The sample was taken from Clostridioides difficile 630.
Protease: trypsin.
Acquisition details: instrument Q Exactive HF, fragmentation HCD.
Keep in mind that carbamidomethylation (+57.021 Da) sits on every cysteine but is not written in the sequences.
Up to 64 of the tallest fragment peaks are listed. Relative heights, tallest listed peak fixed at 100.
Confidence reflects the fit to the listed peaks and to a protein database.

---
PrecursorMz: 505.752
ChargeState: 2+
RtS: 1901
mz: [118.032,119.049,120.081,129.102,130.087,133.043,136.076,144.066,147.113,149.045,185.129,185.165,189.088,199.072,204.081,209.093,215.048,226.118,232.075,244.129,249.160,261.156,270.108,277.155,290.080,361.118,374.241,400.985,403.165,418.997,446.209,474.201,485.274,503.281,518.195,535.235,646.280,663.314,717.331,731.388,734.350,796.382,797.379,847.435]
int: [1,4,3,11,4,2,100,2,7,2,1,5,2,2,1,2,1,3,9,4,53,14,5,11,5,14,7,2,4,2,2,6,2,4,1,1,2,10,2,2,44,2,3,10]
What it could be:
  YLACELNK: firm
Mods: only the fixed ones
Elemental formula: C44H71N11O14S
Explained intensity: 87%
Bonds covered: 7 of 7
Protein's organism: Clostridioides difficile
Residues the ladder does not order: none
Matched peaks: [(136.08, "imm. Y"), (249.16, "a2"), (734.35, "y6"), (361.12, "internal-ACE"), (261.16, "y2"), (129.10, "y1-H2O"), (277.16, "b2"), (663.31, "y5"), (847.44, "y7"), (232.08, "internal-AC"), (374.24, "y3"), (147.11, "y1"), (474.20, "internal-LACE"), (290.08, "internal-CE"), (403.17, "internal-CEL"), (503.28, "y4"), (130.09, "y1-NH3"), (244.13, "y2-NH3"), (717.33, "y6-NH3"), (133.04, "imm. C(cam)"), (485.27, "y4-H2O"), (204.08, "internal-AC-CO"), (185.13, "internal-LA")]